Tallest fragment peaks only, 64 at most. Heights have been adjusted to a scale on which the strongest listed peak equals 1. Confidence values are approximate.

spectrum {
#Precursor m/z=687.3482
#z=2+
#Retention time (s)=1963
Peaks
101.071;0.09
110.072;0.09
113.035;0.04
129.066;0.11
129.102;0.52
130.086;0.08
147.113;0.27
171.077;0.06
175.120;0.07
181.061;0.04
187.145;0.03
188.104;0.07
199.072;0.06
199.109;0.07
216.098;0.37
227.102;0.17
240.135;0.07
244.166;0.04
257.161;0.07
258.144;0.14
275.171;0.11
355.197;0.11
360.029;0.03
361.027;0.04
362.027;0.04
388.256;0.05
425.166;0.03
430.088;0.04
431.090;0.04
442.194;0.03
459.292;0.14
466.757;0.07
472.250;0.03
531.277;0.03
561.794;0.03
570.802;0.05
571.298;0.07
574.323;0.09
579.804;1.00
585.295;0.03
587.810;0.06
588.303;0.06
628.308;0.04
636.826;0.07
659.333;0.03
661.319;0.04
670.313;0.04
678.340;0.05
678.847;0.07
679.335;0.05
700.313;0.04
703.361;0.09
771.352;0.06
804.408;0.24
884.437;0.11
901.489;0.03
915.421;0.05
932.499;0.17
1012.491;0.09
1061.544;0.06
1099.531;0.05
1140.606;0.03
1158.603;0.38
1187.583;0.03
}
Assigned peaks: 147.113 y1 | 275.171 y2 | 388.256 y3 | 459.292 y4 | 574.323 y5 | 703.361 y6 | 804.408 y7 | 932.499 y8 | 466.757 y8^2 | 1061.544 y9 | 531.277 y9^2 | 1158.603 y10 | 579.804 y10^2 | 636.826 y11^2 | 216.098 b2 | 442.194 b4 | 1099.531 b10 | 129.102 y1-H2O | 130.086 y1-NH3 | 257.161 y2-H2O | 258.144 y2-NH3 | 570.802 y10-H2O^2 | 628.308 y11-NH3^2 | 199.072 b2-NH3 | 425.166 b4-NH3 | 188.104 a2 | 678.340 p-H2O^2 | 199.109 internal-PE-CO | 227.102 internal-PE | 355.197 internal-PEK | 700.313 internal-PEKTED | 101.071 Q immonium | 678.847 p-H2O^2 iso1
Candidate sequences:
1. TNPEKTEDALQK	secure, 99%
Mods: none
Formula: C57H96N16O23
Calculated mass: 1372.6834 Da
Bond coverage: 11 of 11
Protein match: F-actin-uncapping protein LRRC16A (CARMIL1, Q5VZK9)
Position in protein: 645-656
Observed mass: 1372.682 Da

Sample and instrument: Species in the dataset: Homo sapiens and Mus musculus. The proteins underwent trypsin digestion. MS instrument: Q Exactive.